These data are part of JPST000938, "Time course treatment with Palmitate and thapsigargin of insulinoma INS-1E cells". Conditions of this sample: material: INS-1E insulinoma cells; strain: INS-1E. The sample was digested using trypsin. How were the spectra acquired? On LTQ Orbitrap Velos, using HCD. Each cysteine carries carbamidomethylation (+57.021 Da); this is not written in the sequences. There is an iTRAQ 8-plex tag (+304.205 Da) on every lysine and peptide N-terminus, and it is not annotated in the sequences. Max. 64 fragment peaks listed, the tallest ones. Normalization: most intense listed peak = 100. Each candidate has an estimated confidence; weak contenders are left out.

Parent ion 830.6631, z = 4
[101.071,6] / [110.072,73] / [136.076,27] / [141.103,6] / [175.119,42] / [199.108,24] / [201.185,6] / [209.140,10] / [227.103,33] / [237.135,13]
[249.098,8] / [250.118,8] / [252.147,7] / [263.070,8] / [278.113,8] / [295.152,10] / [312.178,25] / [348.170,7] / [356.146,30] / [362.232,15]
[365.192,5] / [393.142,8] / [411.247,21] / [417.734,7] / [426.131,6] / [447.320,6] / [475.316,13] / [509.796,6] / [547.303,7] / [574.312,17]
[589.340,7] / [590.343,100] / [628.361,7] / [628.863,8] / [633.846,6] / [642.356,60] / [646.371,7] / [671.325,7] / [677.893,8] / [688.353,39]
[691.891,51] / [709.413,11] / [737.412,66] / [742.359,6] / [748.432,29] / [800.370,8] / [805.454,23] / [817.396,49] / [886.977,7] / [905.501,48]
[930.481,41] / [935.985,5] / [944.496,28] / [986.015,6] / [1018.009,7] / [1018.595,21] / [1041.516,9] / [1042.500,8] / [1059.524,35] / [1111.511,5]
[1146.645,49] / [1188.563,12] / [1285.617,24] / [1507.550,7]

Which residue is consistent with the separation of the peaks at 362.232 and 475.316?
With a residue mass of 113.084, leucine or isoleucine (L/I) matches the gap of 113.084.

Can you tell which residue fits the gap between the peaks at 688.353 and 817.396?
The distance between the peaks is 129.043, which fits the residue mass of glutamate (E), 129.043.

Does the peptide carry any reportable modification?
Yes, specifically oxidation on M15.

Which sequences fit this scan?
GLDFPAIQHVINYDM[Oxidation]PEEIENYVHR
Certainty: 99%

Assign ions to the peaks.
101.071 (Q immonium), 110.072 (H immonium), 136.076 (Y immonium), 175.119 (y1), 199.108 (internal PE-CO), 209.140 (internal HV-CO), 227.103 (internal PE), 237.135 (internal HV), 250.118 (internal NY-CO), 263.070 (internal DM[Oxidation]), 278.113 (internal NY), 295.152 (y2-NH3), 312.178 (y2), 356.146 (internal PEE), 362.232 (b1), 365.192 (internal QHV), 393.142 (internal NYD), 411.247 (y3), 426.131 (internal YDM[Oxidation]), 447.320 (a2), 475.316 (b2), 547.303 (internal PAIQH), 574.312 (y4), 590.343 (b3), 633.846 (b9-NH3 2+), 642.356 (b9 2+), 646.371 (internal PAIQHV), 671.325 (y5-NH3), 688.353 (y5), 691.891 (b10 2+), 709.413 (a4), 737.412 (b4), 748.432 (b11 2+), 800.370 (y6-NH3), 805.454 (b12 2+), 817.396 (y6), 886.977 (b13 2+), 905.501 (b6), 930.481 (y7), 935.985 (b14-NH3 2+), 944.496 (b14 2+), 1018.009 (b15 2+), 1018.595 (b7), 1041.516 (y8-H2O), 1042.500 (y8-NH3), 1059.524 (y8), 1146.645 (b8), 1188.563 (y9), 1285.617 (y10)

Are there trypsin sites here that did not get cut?
There are none.

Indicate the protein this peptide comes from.
Probable ATP-dependent RNA helicase DDX41 (Ddx41, A6KAR2, Rattus norvegicus), residues 495 to 519 (shared; other genes: 1).

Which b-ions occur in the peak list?
b1, b2, b3, b4, b6, b7, b8, b9, b10, b11, b12, b13, b14 and b15.

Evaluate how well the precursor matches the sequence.
Computed m/z 830.6644, giving -1.6 ppm error.